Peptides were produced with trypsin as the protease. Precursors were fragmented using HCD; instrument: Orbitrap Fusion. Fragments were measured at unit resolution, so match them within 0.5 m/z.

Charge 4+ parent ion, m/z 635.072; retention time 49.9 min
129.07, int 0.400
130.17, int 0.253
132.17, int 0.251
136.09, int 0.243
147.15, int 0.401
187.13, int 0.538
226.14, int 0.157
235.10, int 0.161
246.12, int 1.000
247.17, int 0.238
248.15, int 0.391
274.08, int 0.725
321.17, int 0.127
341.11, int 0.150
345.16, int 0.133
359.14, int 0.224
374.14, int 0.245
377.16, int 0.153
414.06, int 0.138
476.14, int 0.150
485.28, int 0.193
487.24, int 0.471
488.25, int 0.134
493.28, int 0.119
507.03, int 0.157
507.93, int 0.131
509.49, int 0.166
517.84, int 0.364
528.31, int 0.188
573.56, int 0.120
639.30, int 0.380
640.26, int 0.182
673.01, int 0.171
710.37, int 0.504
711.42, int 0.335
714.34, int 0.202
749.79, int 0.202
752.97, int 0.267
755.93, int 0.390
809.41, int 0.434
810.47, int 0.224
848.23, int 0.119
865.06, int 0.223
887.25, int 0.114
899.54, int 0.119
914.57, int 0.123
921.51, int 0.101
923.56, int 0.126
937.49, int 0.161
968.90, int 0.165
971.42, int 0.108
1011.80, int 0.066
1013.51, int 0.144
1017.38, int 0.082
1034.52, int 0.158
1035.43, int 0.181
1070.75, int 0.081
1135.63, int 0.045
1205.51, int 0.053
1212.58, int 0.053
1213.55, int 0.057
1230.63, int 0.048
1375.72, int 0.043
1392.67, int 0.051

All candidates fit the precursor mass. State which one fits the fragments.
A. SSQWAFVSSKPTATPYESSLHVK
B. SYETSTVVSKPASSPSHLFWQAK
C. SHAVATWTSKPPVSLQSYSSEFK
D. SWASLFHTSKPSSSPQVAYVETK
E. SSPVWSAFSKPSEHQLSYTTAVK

D fits best.

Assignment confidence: 99%
Annotated peaks:
129.07	y1-H2O
136.09	Y immonium
147.15	y1
246.12	a2
248.15	y2
274.08	b2
345.16	b3
359.14	y3-H2O
377.16	y3
414.06	b4-H2O
476.14	y4
509.49	b9²⁺
517.84	y9²⁺
573.56	b10²⁺
639.30	y5
640.26	y5 isotope
710.37	y6
809.41	y7
810.47	y7 isotope
865.06	b16²⁺
914.57	b17²⁺ or y17-H2O²⁺
923.56	y17²⁺
937.49	y8
1017.38	b9
1034.52	y9
1375.72	y13-NH3
1392.67	y13